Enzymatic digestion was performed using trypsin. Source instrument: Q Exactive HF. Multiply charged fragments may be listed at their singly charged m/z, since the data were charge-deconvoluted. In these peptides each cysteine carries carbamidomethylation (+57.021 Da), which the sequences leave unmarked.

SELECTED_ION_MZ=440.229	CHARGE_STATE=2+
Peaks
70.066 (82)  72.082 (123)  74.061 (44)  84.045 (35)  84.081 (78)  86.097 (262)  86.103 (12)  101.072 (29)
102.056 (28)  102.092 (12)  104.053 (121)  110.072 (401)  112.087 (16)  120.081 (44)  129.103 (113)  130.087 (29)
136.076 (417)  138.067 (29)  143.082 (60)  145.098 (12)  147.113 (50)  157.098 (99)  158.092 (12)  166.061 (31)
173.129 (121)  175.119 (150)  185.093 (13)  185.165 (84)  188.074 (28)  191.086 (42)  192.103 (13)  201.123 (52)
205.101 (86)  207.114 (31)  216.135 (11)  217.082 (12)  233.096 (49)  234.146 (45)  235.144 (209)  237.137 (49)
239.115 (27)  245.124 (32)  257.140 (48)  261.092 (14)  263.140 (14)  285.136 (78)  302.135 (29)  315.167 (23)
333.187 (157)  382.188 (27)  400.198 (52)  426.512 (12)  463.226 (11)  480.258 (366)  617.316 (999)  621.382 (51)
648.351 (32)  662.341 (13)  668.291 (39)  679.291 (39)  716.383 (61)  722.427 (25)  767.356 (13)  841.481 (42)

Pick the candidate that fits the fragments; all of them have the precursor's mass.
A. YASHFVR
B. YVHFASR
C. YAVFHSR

Answer: B
Number of matched b and y ions: 2 for A, 7 for B and 2 for C.

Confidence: near certain, 98%
Interpreted peaks:
V immonium 72.08
H immonium 110.07
R-NH3 immonium 112.09
F immonium 120.08
Y immonium 136.08
y1-NH3 158.09
y1 175.12
a2 235.14
internal VH 237.14
internal HF-CO 257.14
b2 263.14
internal HF 285.14
y3 333.19
b3-H2O 382.19
b3 400.20
y4-NH3 463.23
y4 480.26
y5 617.32
y6 716.38